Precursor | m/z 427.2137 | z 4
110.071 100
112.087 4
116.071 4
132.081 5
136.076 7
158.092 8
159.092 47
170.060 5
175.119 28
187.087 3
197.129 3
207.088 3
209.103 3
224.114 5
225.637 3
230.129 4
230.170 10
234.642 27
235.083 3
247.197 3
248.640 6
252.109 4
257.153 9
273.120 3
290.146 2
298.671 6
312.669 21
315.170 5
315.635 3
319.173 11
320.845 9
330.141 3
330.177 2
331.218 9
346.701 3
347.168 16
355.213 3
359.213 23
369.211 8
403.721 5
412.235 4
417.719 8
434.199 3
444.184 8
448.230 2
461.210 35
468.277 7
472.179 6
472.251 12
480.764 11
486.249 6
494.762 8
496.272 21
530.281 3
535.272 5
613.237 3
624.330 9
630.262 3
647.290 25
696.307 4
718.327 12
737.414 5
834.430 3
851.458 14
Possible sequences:
1) [TMT6plex]-EHQLNHAWNGDR, probability 99%
Mods: a TMT 6/10/11-plex tag on the N-terminus; Precursor mass error: -1.6 ppm; Share of listed intensity explained: 74%; Bonds covered: 11 of 11; Precursor neutral mass: 1704.826 Da; Order not fixed by the main ion series: none
Interpreted peaks: imm H = 110.07; imm R-NH3 = 112.09; y(1)-NH3 = 158.09; imm W = 159.09; y(1) = 175.12; internal-HA = 209.10; internal-NH-CO = 224.11; intact tag = 230.17; b(2)²⁺ = 248.64; internal-NH = 252.11; y(2)-NH3 = 273.12; y(2) = 290.15; b(3)²⁺ = 312.67; y(5)-NH3²⁺ = 315.64; y(3)-NH3 = 330.14; b(6)³⁺ = 330.18; a(1) = 331.22; y(3) = 347.17; b(1) = 359.21; b(4)²⁺ = 369.21; b(5)-NH3²⁺ = 417.72; y(4)-NH3 = 444.18; y(4) = 461.21; a(2) = 468.28; b(6)-NH3²⁺ = 486.25; b(6)²⁺ = 494.76; b(2) = 496.27; b(7)²⁺ = 530.28; b(3) = 624.33; y(5)-NH3 = 630.26; y(5) = 647.29; y(6) = 718.33; b(4) = 737.41; b(5)-NH3 = 834.43; b(5) = 851.46

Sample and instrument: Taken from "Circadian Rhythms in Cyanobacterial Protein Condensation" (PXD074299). Source species: Synechococcus elongatus PCC 7942 = FACHB-805. Pellet and supernatant proteins chloroform-methanol extracted, trypsin digested, TMT labelled and fractionated; nano C18 Reprosil column, 180 min ACN gradient, Orbitrap Fusion Lumos DDA top20 HCD. Conditions of this sample: strain: PCC 7942; time: dawn; extract: soluble supernatant fraction. Proteins were cut into peptides with trypsin. Fragmentation: HCD; instrument: Orbitrap Fusion Lumos.